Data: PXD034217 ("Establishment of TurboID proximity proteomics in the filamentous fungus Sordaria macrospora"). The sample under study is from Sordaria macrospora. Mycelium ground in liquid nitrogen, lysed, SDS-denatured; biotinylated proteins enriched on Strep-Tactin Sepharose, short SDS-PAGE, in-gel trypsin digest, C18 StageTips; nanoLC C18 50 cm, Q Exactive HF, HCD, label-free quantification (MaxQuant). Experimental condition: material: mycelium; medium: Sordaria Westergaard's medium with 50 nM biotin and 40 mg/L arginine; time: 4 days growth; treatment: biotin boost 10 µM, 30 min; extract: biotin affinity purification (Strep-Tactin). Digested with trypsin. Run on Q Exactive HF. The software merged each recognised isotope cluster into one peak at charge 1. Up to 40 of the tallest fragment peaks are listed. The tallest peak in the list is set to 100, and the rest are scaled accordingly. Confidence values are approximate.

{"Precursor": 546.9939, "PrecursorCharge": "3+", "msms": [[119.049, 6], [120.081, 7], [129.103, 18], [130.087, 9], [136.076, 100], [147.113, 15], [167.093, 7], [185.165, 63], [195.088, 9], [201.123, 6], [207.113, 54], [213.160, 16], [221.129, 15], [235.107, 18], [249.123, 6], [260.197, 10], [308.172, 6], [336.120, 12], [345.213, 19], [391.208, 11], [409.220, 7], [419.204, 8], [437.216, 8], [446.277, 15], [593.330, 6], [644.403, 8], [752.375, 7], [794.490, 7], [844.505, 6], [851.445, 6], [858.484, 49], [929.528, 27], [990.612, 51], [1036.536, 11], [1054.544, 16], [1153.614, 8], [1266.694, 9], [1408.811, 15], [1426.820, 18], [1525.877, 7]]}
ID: LVELGHPVHLGNIIK - 99%
PTMs: none
Molecular formula: C76H127N21O19
Monoisotopic mass: 1637.9617 Da
Cleavages seen: 7 of 14
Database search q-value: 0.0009
Protein match: Uncharacterized protein (SMACR_06411, A0A8S8ZEP7)
Position in protein: 214-228
Organism: Sordaria macrospora
Observed mass: 1637.960 Da
Annotated peaks: 129.10 y1-H2O | 130.09 y1-NH3 | 147.11 y1 | 185.17 a2 | 213.16 b2 | 260.20 y2 | 308.17 LGH internal | 391.21 GHPV internal | 437.22 ELGH internal | 794.49 y7 | 990.61 y9 | 1266.69 b12 | 1408.81 y13-H2O | 1426.82 y13 | 1525.88 y14